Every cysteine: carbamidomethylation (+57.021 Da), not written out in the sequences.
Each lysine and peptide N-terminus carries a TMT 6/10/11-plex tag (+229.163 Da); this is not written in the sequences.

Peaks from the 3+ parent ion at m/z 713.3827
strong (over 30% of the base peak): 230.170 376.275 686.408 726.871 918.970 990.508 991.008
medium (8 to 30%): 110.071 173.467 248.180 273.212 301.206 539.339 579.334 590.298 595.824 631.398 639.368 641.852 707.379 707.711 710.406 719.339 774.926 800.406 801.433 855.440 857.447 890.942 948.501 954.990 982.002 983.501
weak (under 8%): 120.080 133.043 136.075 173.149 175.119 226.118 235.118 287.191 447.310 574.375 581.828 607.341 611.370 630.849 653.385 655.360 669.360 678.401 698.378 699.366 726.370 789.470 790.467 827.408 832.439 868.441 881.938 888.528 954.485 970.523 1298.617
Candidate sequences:
1) GTSDENKFDFYK - 99%
Modified residues: only the fixed ones | Taxon: Chaetomium thermophilum | Stretches of unproven order: T2-S3
Ion assignments: 120.080: F immonium; 136.075: Y immonium; 230.170: intact tag; 287.191: b(1); 376.275: y(1); 539.339: y(2); 590.298: b(4); 595.824: b(7)²⁺; 653.385: y(6)²⁺; 669.360: b(8)²⁺; 686.408: y(3); 707.379: precursor-H2O³⁺; 707.711: precursor-NH3³⁺; 710.406: y(7)²⁺; 719.339: b(5); 726.871: b(9)²⁺; 774.926: y(8)²⁺; 800.406: b(10)²⁺; 801.433: y(4); 832.439: y(9)²⁺; 881.938: b(11)²⁺; 948.501: y(5)

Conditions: This one is from Thermochaetoides thermophila. Sample details: strain: CGMCC 3.17990; material: mycelium; medium: CCM medium; time: 3 days growth; temperature: 30, 50 and 55 °C mixed in one TMT set; fraction: 18. The enzyme used for digestion was trypsin. Acquisition details: instrument Q Exactive Plus, fragmentation HCD.